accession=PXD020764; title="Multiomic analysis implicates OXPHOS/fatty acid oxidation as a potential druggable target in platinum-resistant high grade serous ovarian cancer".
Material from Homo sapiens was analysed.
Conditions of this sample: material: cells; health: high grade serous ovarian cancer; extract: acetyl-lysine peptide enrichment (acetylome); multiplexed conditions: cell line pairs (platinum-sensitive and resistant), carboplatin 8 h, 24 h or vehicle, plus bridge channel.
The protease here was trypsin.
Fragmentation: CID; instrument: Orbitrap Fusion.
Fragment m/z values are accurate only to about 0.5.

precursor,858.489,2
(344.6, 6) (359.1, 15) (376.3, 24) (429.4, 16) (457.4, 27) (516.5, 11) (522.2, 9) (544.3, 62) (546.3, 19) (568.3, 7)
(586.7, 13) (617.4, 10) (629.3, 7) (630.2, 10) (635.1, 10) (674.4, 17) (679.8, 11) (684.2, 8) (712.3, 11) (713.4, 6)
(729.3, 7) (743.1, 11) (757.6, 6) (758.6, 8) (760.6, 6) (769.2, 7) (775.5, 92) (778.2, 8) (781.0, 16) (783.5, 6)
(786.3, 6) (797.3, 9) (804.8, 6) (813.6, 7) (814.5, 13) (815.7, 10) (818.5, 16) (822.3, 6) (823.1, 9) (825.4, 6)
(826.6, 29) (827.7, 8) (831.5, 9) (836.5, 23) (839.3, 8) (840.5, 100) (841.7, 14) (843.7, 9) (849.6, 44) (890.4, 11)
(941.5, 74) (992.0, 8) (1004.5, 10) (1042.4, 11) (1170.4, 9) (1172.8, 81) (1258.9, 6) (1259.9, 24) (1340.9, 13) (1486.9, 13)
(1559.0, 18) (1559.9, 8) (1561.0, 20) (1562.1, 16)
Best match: [+229.1629]-GGLSPANDTGAK[+42.0106]K[+229.1629]
Conf.: high
Alternatives: none found
Modifications: a TMT 6/10/11-plex tag on the N-terminus, acetylation on K12 and a TMT 6/10/11-plex tag on K13
Chemical formula: C68[13C]8H128N18[15N]2O24
Cleavages seen: 9 of 12
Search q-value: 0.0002
Protein match: Glycylpeptide N-tetradecanoyltransferase 1 (NMT1, P30419)
Location: 44-56
Measured neutral mass: 1714.963 Da
Residues the ladder does not order: G1-L3, P5-A6
Assigned peaks: 376.3 is y1; 429.4 is a3; 457.4 is b3; 516.5 is a4; 544.3 is b4; 546.3 is y2; 617.4 is y3; 674.4 is y4; 712.3 is b6; 713.4 is b6 iso1; 757.6 is y5-18; 775.5 is y5; 826.6 is b7; 827.7 is b7 iso1; 849.6 is parent-18^2+; 890.4 is y6; 941.5 is b8; 1004.5 is y7; 1172.8 is y9; 1259.9 is y10; 1340.9 is b12